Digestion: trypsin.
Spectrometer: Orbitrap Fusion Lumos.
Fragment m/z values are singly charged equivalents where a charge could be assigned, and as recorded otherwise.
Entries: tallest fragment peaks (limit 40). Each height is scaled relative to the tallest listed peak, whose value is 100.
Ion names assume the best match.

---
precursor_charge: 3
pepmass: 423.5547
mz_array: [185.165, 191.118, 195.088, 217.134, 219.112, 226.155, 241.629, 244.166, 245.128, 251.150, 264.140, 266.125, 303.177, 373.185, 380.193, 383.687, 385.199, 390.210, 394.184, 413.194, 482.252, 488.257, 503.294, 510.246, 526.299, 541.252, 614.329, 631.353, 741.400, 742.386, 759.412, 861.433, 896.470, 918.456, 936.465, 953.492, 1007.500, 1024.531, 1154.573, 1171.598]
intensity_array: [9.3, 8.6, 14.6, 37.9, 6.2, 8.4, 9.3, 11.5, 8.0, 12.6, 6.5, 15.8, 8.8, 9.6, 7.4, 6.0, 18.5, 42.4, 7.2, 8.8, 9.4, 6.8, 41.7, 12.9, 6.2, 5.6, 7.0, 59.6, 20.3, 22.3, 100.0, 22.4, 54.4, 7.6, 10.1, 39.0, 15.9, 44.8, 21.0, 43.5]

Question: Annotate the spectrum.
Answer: y2 303.177 | y3 390.210 | y4 503.294 | y5 631.353 | y6 759.412 | y7 896.470 | y8 953.492 | y9 1024.531 | y10 1171.598 | b2 245.128 | b4 373.185 | b5 510.246 | b7^2 383.687 | y5-NH3 614.329 | y6-H2O 741.400 | y6-NH3 742.386 | y8-NH3 936.465 | y9-NH3 1007.500 | y10-NH3 1154.573 | b8-H2O 861.433 | a2 217.134 | a5 482.252 | internal FA-CO 191.118 | internal GH 195.088 | internal FA 219.112 | internal HQ 266.125 | internal HQQ 394.184 | internal FAGH 413.194

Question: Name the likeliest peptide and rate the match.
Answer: PFAGHQQISQR (confidence 99%)

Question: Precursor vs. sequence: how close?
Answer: Theoretical m/z = 423.5547, thus error = +0.1 ppm.

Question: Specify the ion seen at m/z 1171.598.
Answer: It is y10 at m/z 1171.598: the last 10 residues (FAGHQQISQR), charge 1+.

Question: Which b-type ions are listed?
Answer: b2, b4, b5 and b7.